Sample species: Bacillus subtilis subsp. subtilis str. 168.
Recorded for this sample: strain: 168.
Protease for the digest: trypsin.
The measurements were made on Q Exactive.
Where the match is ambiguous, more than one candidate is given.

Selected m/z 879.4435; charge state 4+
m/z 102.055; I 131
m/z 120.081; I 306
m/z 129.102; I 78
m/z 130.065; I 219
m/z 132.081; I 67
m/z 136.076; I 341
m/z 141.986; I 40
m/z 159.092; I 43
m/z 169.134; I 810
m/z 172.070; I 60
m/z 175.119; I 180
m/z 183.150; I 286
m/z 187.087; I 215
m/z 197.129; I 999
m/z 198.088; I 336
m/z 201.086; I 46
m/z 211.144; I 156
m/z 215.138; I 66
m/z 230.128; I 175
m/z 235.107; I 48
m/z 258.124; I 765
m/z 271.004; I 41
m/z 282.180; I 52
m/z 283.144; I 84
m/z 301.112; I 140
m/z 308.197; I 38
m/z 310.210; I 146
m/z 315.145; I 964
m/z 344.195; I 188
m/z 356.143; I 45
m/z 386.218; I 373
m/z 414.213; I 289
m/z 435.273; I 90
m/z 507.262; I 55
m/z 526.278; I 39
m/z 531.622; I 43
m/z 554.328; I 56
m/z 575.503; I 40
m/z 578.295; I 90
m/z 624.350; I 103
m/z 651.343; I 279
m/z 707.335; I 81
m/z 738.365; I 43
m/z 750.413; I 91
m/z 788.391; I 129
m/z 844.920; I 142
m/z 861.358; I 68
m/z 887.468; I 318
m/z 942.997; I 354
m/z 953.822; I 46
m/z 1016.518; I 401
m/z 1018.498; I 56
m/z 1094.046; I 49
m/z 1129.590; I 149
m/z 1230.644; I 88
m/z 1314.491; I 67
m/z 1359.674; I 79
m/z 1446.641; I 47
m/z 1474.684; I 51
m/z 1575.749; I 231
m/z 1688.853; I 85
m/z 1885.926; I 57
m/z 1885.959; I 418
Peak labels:
m/z 175.12: y1
m/z 435.27: y3
m/z 651.34: y5
m/z 750.41: y6
m/z 887.47: y7
m/z 1016.52: y8
m/z 1129.59: y9
m/z 1230.64: y10
m/z 1359.67: y11
m/z 1575.75: y13
m/z 788.39: y13^2
m/z 1688.85: y14
m/z 844.92: y14^2
m/z 943.00: y16^2
m/z 258.12: b2
m/z 315.15: b3
m/z 414.21: b4
m/z 624.35: b6
m/z 230.13: a2
m/z 386.22: a4
m/z 169.13: int(VP-CO)
m/z 172.07: int(NG)
m/z 183.15: int(PI-CO)
m/z 197.13: int(VP)
m/z 201.09: int(AE)
m/z 211.14: int(PI)
m/z 215.14: int(IT)
m/z 235.11: int(YA)
m/z 301.11: int(ENG)
m/z 308.20: int(PIP)
m/z 310.21: int(VPI)
m/z 344.20: int(PVF)
m/z 507.26: int(PVFY)
m/z 578.30: int(PVFYA)
m/z 707.34: int(PVFYAE)
m/z 102.06: imm. E
m/z 120.08: imm. F
m/z 136.08: imm. Y
m/z 159.09: imm. W
Likeliest peptide: AWGVPIPVFYAENGEPVITDETIEHVSELFR
Assignment confidence: 0.99
Chemical formula: C163H240N38O49
Error: -0.2 ppm
Backbone bonds with an ion: 16 of 30
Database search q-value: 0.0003
From protein: Isoleucine--tRNA ligase (ileS, Q45477)
Protein positions: 457-487
Taxon: Bacillus subtilis
Neutral mass: 3513.745 Da
Order not shown by the fragments: A1-W2, P5-I6, P7-E15, P16-V17, T19-D20, S27-E28, L29-F30